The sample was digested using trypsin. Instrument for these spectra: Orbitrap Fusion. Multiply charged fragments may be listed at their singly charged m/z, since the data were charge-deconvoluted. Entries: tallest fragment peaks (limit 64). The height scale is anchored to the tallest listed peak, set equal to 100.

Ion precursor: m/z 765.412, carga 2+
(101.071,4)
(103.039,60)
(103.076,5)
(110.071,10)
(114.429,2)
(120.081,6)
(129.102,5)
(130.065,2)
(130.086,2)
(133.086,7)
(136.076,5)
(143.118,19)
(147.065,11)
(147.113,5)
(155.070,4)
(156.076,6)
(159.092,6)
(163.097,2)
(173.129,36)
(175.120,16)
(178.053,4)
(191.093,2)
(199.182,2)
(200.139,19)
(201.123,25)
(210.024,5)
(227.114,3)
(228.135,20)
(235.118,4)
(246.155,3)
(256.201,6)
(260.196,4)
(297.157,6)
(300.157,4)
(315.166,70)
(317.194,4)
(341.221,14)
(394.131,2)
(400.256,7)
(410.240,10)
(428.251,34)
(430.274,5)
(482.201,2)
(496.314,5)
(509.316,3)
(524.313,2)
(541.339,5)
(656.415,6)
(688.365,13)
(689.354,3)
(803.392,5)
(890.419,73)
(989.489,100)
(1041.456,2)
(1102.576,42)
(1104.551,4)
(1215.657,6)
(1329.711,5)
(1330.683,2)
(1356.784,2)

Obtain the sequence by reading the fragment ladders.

Precursor m/z = 765.412, charge = 2+, neutral mass = 1528.809 Da.

Beginning at water plus a proton (19.018), read the y ions from the C-terminus:
y1 175.120: +156.102 = R
y2 246.155: +71.035 = A
y3 317.194: +71.039 = A
y4 430.274: +113.080 = L/I
y6 688.365: +258.091 = a mass that would fit E + E
y7 803.392: +115.027 = D
y8 890.419: +87.027 = S
y9 989.489: +99.070 = V
y10 1102.576: +113.087 = L/I
y11 1215.657: +113.081 = L/I
y12 1329.711: +114.054 = N
From the last y ion to the intact peptide (MH+): 200.11 = a gap that may be L/I + S, or T + V (this step gives no order)

b ladder (N-terminus first), start = proton (1.007):
b2 201.123: +200.116 = a gap that may be L/I + S, or T + V (this step gives no order)
b3 315.166: +114.043 = N
b4 428.251: +113.085 = L/I
b5 541.339: +113.088 = L/I

The steps fix [gap 200.116]NLLVSD[gap 258.091]LAAR, where a mass stands for residues that they leave open. L = Leu or Ile.

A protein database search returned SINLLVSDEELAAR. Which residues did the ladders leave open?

The gap of 200.116 is SI, calculated 200.116.
The gap of 258.091 is EE, calculated 258.085.
The whole peptide comes to 1528.810 Da, against 1528.809 measured.

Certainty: confident, 99%
Peak labels: y9 = 989.489 | y8 = 890.419 | b3 = 315.166 | y10 = 1102.576 | a2 = 173.129 | b4 = 428.251 | b2 = 201.123 | int. IN = 228.135 | int. IN-28 = 200.139 | y1 = 175.120 | int. INL = 341.221 | y6 = 688.365 | b4-18 = 410.240 | a4 = 400.256 | b3-18 = 297.157 | y11 = 1215.657 | b5 = 541.339 | y12 = 1329.711 | y7 = 803.392 | y4 = 430.274 | y3 = 317.194 | y2 = 246.155 | b5-17 = 524.313